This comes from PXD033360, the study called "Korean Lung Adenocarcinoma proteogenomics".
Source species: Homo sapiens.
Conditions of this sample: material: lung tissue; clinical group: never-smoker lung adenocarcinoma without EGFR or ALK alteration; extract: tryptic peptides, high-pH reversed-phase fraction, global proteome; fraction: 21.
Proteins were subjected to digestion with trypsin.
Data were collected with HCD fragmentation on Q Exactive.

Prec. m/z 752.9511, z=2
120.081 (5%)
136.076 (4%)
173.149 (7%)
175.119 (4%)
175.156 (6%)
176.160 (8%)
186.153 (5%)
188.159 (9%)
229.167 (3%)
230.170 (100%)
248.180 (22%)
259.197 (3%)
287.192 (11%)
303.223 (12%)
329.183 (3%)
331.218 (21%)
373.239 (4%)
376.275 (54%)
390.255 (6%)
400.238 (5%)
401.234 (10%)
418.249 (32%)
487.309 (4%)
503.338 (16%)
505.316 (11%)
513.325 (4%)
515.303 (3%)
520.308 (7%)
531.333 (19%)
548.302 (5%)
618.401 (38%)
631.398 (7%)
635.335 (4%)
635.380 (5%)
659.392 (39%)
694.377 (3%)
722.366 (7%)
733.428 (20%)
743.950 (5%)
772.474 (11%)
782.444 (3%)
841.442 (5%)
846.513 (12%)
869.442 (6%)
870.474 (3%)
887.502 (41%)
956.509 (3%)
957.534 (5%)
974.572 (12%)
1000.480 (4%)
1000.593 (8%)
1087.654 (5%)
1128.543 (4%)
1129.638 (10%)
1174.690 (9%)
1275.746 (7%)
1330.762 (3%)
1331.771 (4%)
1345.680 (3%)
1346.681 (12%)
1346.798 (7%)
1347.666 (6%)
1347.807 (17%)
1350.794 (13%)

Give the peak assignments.
230.170 -> whole tag, 303.223 -> a1, 329.183 -> int. SIQ, 331.218 -> b1, 376.275 -> y1, 390.255 -> a2, 400.238 -> b2-18, 418.249 -> b2, 487.309 -> y2-18, 503.338 -> a3, 505.316 -> y2, 513.325 -> b3-18, 531.333 -> b3, 618.401 -> y3, 631.398 -> a4, 659.392 -> b4, 733.428 -> y4, 743.950 -> p-18(2+), 772.474 -> b5, 846.513 -> y5, 870.474 -> b6-17, 887.502 -> b6, 974.572 -> y6, 1000.593 -> b7, 1087.654 -> y7, 1129.638 -> b8, 1174.690 -> y8

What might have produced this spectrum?
(+229.16)-TSIQIDLEK(+229.16) - near certain
Apparently also in the isolation window: (+229.16)-GNFSSFMQK(+229.16) [z=2] - 401.234 -> b2, 548.302 -> b3, 635.335 -> b4, 722.366 -> b5, 782.444 -> y4, 956.509 -> y6, 1000.480 -> b7